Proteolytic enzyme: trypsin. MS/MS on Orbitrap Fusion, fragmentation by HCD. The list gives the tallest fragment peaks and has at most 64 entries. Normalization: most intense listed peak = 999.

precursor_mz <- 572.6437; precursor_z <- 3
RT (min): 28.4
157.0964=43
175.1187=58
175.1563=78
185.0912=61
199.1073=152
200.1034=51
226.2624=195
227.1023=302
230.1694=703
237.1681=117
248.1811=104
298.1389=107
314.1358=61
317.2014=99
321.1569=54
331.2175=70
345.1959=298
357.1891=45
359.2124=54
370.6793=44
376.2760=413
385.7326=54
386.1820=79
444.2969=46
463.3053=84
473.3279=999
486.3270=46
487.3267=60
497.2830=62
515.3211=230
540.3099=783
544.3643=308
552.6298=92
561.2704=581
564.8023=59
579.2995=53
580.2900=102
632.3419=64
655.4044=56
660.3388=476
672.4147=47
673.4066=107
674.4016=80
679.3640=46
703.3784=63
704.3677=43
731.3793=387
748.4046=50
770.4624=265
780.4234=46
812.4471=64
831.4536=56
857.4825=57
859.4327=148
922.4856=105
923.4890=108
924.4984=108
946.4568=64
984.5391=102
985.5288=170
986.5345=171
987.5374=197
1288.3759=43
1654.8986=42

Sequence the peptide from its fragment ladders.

In neutral form, the 3+ precursor at m/z 572.6437 has a mass of 1714.909 Da.

From a start of water plus a proton (19.018), the y ions read from the C-terminal end:
y1 376.2760: +357.2582 = K(+229.16)
y2 473.3279: +97.0519 = P
y3 544.3643: +71.0364 = A
y4 673.4066: +129.0423 = E
y5 770.4624: +97.0558 = P
y6 857.4825: +87.0201 = S
MH+ minus the last y ion: 858.43 = a gap that this step does not resolve

b series from the N-terminal end, starting value H+ (1.007):
b1 345.1959: +344.1886 = possibly D, after taking off the terminal +229.16
b3 561.2704: +216.0745 = tentatively D + T, or E + S, order unknown
b4 660.3388: +99.0684 = V
b5 731.3793: +71.0405 = A
b6 859.4327: +128.0534 = Q
b7 946.4568: +87.0241 = S

Combined: [gap 344.1886][gap 216.0745]VAQSPEAPK[TMT6plex]. These steps give only the mass of each gap.

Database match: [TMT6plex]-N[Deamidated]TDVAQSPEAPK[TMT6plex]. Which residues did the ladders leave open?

Gap 344.1886 -> [TMT6plex]-N[Deamidated] (344.190)
Gap 216.0745 -> TD (216.075)
Whole peptide: calculated 1714.914 Da, measured 1714.909.

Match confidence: 99%
Fragment assignments:
157.0964	int. SP-CO
185.0912	int. SP
199.1073	int. PE-CO
200.1034	int. AQ
227.1023	int. PE
230.1694	tag ion
237.1681	y(2)++
298.1389	int. PEA
314.1358	int. SPE
317.2014	a(1)+
345.1959	b(1)+
376.2760	y(1)+
385.7326	y(5)++
473.3279	y(2)+
544.3643	y(3)+
561.2704	b(3)+
632.3419	a(4)+
660.3388	b(4)+
673.4066	y(4)+
703.3784	a(5)+
731.3793	b(5)+
770.4624	y(5)+
857.4825	y(6)+
859.4327	b(6)+
946.4568	b(7)+